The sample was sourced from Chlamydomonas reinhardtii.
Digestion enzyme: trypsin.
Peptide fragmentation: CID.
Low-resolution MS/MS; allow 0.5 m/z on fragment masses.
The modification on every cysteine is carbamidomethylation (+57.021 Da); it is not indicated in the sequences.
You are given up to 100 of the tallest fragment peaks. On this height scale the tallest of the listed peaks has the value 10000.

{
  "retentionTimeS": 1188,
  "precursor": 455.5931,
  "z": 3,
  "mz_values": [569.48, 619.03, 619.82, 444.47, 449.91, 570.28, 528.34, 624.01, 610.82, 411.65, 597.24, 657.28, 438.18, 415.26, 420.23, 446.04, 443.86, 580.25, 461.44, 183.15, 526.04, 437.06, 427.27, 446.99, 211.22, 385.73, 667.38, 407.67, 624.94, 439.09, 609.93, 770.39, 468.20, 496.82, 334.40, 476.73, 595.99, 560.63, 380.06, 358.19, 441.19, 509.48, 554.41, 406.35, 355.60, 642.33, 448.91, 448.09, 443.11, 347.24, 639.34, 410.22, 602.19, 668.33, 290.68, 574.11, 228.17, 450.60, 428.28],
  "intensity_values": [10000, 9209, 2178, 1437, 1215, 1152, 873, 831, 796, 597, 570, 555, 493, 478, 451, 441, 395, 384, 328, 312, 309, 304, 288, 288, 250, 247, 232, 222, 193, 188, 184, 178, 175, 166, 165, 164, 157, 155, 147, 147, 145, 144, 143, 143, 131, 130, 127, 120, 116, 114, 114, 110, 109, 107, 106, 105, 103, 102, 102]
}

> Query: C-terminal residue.
R, that is, arginine.

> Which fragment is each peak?
ion	m/z
y8(2+)	526.04
y9(2+) +S	569.48
y10(2+) +V	619.03
y3 or b4	444.47
precursor-H2O(3+)	449.91

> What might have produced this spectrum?
KVSEYVSQLRR
Probability correct: 0.99

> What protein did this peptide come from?
Ferritin (Fer1, Q8LRU1), residues 215 to 225.

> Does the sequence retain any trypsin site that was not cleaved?
Missed after K1 and R10; count 2.

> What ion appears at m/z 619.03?
That peak, m/z 619.03, is y10(2+): the last 10 residues (VSEYVSQLRR), charge 2+.

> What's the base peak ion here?
The peak at m/z 569.48 comes from y9(2+), that is, the last 9 residues (SEYVSQLRR), charge 2+.